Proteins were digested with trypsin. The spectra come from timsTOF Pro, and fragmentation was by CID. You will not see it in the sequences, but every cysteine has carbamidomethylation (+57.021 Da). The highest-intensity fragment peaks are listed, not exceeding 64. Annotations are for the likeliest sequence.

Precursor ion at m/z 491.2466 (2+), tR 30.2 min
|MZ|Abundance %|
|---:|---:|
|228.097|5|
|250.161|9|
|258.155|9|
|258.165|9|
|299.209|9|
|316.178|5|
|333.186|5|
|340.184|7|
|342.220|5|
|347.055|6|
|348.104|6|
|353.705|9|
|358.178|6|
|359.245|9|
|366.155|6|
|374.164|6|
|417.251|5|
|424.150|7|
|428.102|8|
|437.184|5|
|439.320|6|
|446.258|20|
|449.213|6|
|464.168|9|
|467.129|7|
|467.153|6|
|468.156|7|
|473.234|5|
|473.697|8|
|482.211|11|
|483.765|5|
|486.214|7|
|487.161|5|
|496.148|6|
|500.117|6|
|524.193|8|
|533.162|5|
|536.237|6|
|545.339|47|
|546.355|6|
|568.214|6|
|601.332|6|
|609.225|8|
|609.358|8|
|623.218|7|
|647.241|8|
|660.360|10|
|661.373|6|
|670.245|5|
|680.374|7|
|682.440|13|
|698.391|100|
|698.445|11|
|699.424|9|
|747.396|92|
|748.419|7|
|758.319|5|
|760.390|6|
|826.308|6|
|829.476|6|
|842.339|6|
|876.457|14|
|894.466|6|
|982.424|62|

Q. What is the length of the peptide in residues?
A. 9 residues long.

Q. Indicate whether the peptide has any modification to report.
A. Modifications to report: none.

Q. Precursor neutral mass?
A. Taking the proton mass 1.00728 off the m/z and then multiplying by 2 gives 980.479 Da.

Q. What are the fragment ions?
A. 747.396 y7+; 545.339 y5+; 446.258 y4+; 876.457 y8-H2O+; 660.360 y6+; 894.466 y8+; 536.237 b5+

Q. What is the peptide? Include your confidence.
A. SFSDVIEGK 99%

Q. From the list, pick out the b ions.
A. b5.